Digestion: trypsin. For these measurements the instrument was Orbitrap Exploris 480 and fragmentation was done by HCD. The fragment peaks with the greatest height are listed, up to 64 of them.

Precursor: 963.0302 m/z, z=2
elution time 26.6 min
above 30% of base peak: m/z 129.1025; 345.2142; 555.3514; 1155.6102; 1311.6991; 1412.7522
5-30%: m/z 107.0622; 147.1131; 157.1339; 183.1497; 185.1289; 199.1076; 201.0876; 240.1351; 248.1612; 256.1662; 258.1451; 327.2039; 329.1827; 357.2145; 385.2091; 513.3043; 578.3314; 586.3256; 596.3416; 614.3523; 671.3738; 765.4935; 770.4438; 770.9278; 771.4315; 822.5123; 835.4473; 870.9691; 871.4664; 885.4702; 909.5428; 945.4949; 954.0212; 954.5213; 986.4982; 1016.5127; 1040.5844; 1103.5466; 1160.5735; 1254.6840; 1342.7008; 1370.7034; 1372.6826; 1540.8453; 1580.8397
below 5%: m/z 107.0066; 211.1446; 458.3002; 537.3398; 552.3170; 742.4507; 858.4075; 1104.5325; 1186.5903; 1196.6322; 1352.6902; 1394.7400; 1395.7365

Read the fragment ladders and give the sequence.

A precursor at m/z 963.0302 with charge 2+ means a neutral mass of 1924.046 Da.

y series (read from the C-terminus; start 19.018, water plus a proton):
y1 147.1131: +128.0953 = K
y2 248.1612: +101.0481 = T
y3 345.2142: +97.0530 = P
y4 458.3002: +113.0860 = L/I
y5 555.3514: +97.0512 = P
y7 765.4935: +210.1421 = possibly L/I + P (order not shown)
y8 822.5123: +57.0188 = G
y9 909.5428: +87.0305 = S
y10 1040.5844: +131.0416 = M
y11 1155.6102: +115.0258 = D
y12 1254.6840: +99.0738 = V
y13 1311.6991: +57.0151 = G
y14 1412.7522: +101.0531 = T
y15 1540.8453: +128.0931 = K
Step from the last y ion to MH+: 384.21 = unidentified residues

b-ion ladder, read starting at the N-terminus, from a single proton (1.007):
b2 185.1289: +184.1216 = possibly A + L/I (order not shown)
b3 256.1662: +71.0373 = A
b4 385.2091: +129.0429 = E
b5 513.3043: +128.0952 = K
b6 614.3523: +101.0480 = T
b7 671.3738: +57.0215 = G
b8 770.4438: +99.0700 = V
b9 885.4702: +115.0264 = D
b10 1016.5127: +131.0425 = M
b11 1103.5466: +87.0339 = S
b12 1160.5735: +57.0269 = G
b14 1370.7034: +210.1299 = possibly L/I + P (order not shown)
b16 1580.8397: +210.1363 = possibly L/I + P (order not shown)
Gap from the last b ion to MH+ - H2O: 326.20 = unidentified residues

Partial sequence: [184.1216 Da]AEKTGVDMSG[210.1299 Da]PLPTK. Each L may be isoleucine.

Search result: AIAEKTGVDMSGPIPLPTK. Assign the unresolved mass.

184.1216 Da is AI, whose residues add up to 184.121.
210.1299 Da is PI, whose residues add up to 210.137.
Whole peptide: calculated 1924.034 Da, measured 1924.046.

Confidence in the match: high
Ions assigned:
129.1025,y1-H2O
147.1131,y1
157.1339,a2
183.1497,internal PI-CO
185.1289,b2
199.1076,internal PT
201.0876,internal AE
211.1446,internal PI
240.1351,internal EK-H2O
248.1612,y2
256.1662,b3
258.1451,internal EK
327.2039,y3-H2O
329.1827,internal AEK
345.2142,y3
357.2145,a4
385.2091,b4
458.3002,y4
513.3043,b5
537.3398,y5-H2O
555.3514,y5
596.3416,b6-H2O
614.3523,b6
671.3738,b7
742.4507,a8
765.4935,y7
770.4438,b8
770.9278,y15 2+
771.4315,y15 2+ M+1
822.5123,y8
835.4473,y16 2+
870.9691,y17 2+
871.4664,y17 2+ M+1
885.4702,b9
909.5428,y9
954.0212,precursor-H2O 2+
954.5213,precursor-NH3 2+
1016.5127,b10
1040.5844,y10
1103.5466,b11
1155.6102,y11
1160.5735,b12
1254.6840,y12
1311.6991,y13
1342.7008,a14
1352.6902,b14-H2O
1370.7034,b14
1394.7400,y14-H2O
1395.7365,y14-H2O M+1
1412.7522,y14
1540.8453,y15
1580.8397,b16